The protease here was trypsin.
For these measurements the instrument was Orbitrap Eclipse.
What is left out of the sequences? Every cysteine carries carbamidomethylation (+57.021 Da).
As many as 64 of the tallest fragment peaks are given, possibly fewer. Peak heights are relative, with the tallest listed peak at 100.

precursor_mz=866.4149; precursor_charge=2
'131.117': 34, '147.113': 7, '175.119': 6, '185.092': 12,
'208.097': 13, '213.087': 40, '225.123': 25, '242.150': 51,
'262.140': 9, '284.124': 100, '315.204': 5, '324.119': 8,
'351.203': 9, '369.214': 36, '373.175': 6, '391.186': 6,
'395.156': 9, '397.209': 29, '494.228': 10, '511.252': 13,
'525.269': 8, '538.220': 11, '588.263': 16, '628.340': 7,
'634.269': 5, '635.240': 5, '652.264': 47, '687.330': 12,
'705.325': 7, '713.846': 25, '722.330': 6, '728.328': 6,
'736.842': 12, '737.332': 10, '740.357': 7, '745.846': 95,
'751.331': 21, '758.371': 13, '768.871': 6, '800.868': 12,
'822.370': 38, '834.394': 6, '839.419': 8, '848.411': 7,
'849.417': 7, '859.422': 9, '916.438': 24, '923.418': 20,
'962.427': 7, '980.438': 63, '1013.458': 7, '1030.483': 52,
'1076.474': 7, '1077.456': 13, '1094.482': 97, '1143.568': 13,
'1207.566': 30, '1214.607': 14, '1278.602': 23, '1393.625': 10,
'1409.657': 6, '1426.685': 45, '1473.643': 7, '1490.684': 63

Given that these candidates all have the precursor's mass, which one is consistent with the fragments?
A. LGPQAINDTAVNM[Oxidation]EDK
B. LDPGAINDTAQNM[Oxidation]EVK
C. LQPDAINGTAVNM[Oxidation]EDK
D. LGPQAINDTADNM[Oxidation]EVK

Answer C: LQPDAINGTAVNM[Oxidation]EDK.

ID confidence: secure, 99%
Ion assignments:
147.113 y1
262.140 y2
391.186 y3
538.220 y4
652.264 y5
751.331 y6
822.370 y7
923.418 y8
980.438 y9
1094.482 y10
1207.566 y11
1278.602 y12
1393.625 y13
1490.684 y14
745.846 y14^2
242.150 b2
525.269 b5
373.175 y3-18
588.263 y5-64
635.240 y5-17
687.330 y6-64
758.371 y7-64
859.422 y8-64
916.438 y9-64
962.427 y9-18
1030.483 y10-64
1076.474 y10-18
1077.456 y10-17
1143.568 y11-64
1214.607 y12-64
1426.685 y14-64
713.846 y14-64^2
736.842 y14-18^2
737.332 y14-17^2
800.868 y15-18^2
225.123 b2-17
185.092 PD-28 internal
213.087 PD internal
284.124 PDA internal
397.209 PDAI internal
511.252 PDAIN internal